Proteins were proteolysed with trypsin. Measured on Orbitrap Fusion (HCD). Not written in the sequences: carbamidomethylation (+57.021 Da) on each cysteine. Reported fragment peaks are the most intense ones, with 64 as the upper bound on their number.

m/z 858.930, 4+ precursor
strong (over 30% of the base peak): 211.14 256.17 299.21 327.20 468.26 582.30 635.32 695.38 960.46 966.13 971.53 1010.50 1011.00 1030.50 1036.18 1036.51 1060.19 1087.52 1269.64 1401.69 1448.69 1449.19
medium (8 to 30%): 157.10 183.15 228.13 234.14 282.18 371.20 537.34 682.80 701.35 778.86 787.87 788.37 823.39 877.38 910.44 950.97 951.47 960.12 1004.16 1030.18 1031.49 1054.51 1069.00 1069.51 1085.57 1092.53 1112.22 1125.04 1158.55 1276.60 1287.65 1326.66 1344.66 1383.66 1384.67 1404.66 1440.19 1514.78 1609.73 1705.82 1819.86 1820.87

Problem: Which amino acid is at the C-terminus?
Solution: Lysine, K.

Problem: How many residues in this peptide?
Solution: The peptide has 32 residues.

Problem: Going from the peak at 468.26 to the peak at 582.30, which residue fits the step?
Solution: The residue matching the gap of 114.04 is asparagine (N), residue mass 114.04.

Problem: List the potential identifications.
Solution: VGVAPLPTFSGHSYPGYSTIGGW[+15.9949]NLYINPHSK (high)

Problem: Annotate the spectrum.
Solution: 1036.51 is y28+++ isotope; 256.17 is b3; 635.32 is y10-H2O++; 1401.69 is y12; 1449.19 is y26++ isotope; 468.26 is y4; 966.13 is y26+++; 327.20 is b4; 1036.18 is y28+++; 582.30 is y5; 299.21 is a4; 1011.00 is y18++ isotope; 211.14 is int. PL; 695.38 is y6; 1269.64 is y10-H2O; 1448.69 is y26++; 1010.50 is y18++; 971.53 is y8; 183.15 is int. PL-CO; 1085.57 is y9; 228.13 is int. NL; 1384.67 is y12-NH3; 1344.66 is y11; 157.10 is b2; 701.35 is y12++; 1440.19 is y26-NH3++; 951.47 is b19-H2O++ isotope; 282.18 is int. APL; 1514.78 is y13; 537.34 is b6; 1287.65 is y10; 371.20 is y3; 234.14 is y2; 1326.66 is y11-H2O; 950.97 is b19-H2O++

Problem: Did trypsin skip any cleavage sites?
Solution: No.

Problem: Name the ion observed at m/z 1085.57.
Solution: m/z 1085.57 is y9: the last 9 residues (NLYINPHSK), charge 1+.

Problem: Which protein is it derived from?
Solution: Putative ABC transporter-binding protein (FEAC_27220, A0A0D8FQH5), residues 308 to 339.